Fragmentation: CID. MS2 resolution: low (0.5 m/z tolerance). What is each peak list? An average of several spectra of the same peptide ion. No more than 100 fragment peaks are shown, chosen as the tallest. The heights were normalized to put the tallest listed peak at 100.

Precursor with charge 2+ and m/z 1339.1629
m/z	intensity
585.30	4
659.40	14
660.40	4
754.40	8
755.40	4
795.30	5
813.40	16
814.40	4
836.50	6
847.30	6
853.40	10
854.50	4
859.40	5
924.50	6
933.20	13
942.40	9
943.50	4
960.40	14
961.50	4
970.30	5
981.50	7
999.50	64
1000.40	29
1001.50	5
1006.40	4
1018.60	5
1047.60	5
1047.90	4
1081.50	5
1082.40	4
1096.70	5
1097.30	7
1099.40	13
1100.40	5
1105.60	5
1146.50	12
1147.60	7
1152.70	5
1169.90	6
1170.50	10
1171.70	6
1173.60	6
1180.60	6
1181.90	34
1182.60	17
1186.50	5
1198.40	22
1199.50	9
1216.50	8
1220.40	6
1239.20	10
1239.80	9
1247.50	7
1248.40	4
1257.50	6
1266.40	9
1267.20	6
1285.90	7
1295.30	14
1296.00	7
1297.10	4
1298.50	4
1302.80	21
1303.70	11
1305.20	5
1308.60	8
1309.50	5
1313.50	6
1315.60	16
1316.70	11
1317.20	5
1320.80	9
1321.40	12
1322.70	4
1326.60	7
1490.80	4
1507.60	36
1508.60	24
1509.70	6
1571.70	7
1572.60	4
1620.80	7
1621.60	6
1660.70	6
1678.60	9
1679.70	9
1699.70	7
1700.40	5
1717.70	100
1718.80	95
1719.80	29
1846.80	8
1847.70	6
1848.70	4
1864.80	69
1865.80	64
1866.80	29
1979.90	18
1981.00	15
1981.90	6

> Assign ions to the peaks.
{"y5": 659.40, "y8 +PQD": 999.50, "y9 +F": 1146.50, "y10 +T": 1247.50, "y12 +YP": 1507.60, "y12++": 754.40, "y13 +L": 1620.80, "y14 +P": 1717.70, "y14++": 859.40, "y15 +F": 1864.80, "y15++": 933.20, "y16 +D": 1979.90, "y18++ +VL": 1096.70, "y20++ +GI": 1181.90, "y21++ +D": 1239.20, "b6": 585.30, "b8 +LD": 813.40, "b9 +F": 960.40, "b11 +PL": 1170.50, "b15": 1678.60, "b22++": 1266.40, "y11-H2O": 1326.60, "y14-H2O": 1699.70, "y15-H2O": 1846.80, "b8-H2O": 795.30, "b9-H2O": 942.40, "b12-H2O": 1315.60, "b15-H2O": 1660.70, "y5 isotope": 660.40, "b8 isotope": 814.40, "b9-H2O isotope": 943.50, "b9 isotope": 961.50, "y8 isotope": 1000.40, "y9 isotope": 1147.60, "b11 isotope": 1171.70, "y10 isotope": 1248.40, "b12-H2O isotope": 1316.70, "y12 isotope": 1508.60, "b15 isotope": 1679.70, "y14 isotope": 1718.80, "y15-H2O isotope": 1847.70, "y15 isotope": 1865.80, "y16 isotope": 1981.00}

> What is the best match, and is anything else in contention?
* AEDGIVLDFPLYPTFPQDFHEVK - very high, 99%

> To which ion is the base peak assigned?
That's y14 at m/z 1717.70, in other words the last 14 residues (PLYPTFPQDFHEVK), charge 1+.

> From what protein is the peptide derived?
Phenazine biosynthesis-like domain-containing protein (Pbld, Q68G31), residues 115 to 137.

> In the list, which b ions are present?
b6, b8, b9, b11, b15 and b22.